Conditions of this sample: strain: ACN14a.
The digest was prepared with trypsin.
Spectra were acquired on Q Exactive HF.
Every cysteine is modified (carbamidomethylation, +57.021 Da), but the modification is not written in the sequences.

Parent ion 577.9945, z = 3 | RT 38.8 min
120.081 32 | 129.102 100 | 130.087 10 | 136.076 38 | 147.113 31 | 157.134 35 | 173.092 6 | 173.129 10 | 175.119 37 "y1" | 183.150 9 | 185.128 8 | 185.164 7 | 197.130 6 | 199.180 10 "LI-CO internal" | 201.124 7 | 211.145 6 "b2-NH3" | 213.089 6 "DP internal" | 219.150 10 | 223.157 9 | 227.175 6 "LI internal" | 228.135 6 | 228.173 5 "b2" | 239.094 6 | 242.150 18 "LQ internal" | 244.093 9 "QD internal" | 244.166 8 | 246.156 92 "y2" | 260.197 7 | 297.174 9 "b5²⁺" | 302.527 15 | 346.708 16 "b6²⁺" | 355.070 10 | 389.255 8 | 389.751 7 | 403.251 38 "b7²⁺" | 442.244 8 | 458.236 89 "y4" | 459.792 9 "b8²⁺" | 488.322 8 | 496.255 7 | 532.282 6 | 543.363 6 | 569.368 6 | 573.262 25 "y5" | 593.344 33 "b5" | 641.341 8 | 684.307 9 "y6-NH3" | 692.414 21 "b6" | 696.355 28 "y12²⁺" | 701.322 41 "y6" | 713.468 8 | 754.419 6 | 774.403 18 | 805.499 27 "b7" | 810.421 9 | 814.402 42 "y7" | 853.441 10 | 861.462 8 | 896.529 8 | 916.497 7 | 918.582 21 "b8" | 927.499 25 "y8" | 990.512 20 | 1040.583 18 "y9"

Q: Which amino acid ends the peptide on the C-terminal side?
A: Arginine [R].

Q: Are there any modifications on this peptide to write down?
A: No modifications to list.

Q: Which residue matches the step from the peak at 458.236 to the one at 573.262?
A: The step is 115.026; aspartate (D) has residue mass 115.027 and matches it.

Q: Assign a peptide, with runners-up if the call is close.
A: KVIDHVLILQDPDAR
Probability: 0.99

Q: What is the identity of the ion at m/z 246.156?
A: The annotation at m/z 246.156 is y2, which stands for the last 2 residues (AR), charge 1+.

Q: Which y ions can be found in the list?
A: y1, y2, y4, y5, y6, y7, y8, y9 and y12.

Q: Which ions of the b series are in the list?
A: b2, b5, b6, b7 and b8.